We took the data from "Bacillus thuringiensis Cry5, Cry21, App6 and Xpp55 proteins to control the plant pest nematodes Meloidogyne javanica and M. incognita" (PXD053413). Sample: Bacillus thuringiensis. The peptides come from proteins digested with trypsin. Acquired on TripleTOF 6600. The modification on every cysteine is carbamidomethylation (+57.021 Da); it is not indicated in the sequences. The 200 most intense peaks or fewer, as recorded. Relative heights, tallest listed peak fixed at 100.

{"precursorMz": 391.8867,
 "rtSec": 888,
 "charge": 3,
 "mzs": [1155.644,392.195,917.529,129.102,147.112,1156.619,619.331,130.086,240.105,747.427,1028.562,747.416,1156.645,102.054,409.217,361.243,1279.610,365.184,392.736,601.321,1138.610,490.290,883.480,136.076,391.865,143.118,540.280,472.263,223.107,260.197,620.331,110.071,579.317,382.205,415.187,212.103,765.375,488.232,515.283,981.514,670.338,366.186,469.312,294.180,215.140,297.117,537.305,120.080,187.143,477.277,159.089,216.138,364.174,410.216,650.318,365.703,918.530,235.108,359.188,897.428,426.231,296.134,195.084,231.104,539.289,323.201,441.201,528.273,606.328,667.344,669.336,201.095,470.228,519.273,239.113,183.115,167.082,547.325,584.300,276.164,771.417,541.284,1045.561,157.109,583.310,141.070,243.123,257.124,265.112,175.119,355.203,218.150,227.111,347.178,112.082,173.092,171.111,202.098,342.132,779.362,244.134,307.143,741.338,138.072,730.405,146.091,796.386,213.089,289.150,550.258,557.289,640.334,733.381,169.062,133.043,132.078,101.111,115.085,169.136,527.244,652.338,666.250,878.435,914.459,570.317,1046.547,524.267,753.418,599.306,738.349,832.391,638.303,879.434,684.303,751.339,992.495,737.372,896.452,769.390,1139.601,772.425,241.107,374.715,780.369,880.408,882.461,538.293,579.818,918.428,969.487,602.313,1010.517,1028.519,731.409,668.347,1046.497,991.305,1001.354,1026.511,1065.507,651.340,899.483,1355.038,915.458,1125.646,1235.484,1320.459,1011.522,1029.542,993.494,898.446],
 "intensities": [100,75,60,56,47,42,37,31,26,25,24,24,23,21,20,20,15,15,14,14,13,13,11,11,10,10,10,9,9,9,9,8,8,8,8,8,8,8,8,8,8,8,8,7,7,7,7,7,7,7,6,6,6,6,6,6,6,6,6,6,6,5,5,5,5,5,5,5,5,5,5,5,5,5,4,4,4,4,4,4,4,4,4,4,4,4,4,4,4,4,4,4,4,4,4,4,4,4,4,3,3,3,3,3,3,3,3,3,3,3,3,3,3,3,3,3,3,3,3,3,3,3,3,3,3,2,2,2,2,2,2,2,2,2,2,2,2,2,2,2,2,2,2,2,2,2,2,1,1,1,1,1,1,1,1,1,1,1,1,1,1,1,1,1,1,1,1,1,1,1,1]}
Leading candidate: QQGIKEETIK, 99%
PTMs: none | Calculated monoisotopic mass: 1172.6401 Da | Precursor error: -1.6 ppm | Intensity explained: 35% | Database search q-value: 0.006 | Order not shown by the fragments: G3-I4
Labelled peaks: y1 (147.112); y2 (260.197); y3 (361.243); y4 (490.290); y5 (619.331); y6 (747.427); y8 (917.529); b2 (257.124); b8 (914.459); y1-H2O (129.102); y1-NH3 (130.086); y5-H2O (601.321); y5-NH3 (602.313); y6-NH3 (730.405); y6-NH3 2+ (365.703); y9-NH3 (1028.562); b2-H2O (239.113); b3-H2O (296.134); b3-NH3 (297.117); b4-H2O (409.217); b5-H2O (537.305); b5-NH3 (538.293); b6-NH3 (667.344); b7-NH3 (796.386); b8-H2O (896.452); b8-NH3 (897.428); b9-NH3 (1010.517); internal KEET (488.232); Imm-E (102.054); b4-H2O iso1 (410.216); y5 iso1 (620.331); b6-NH3 iso1 (668.347); y6-NH3 iso1 (731.409); b8 iso1 (915.458); y8 iso1 (918.530); b9-NH3 iso1 (1011.522)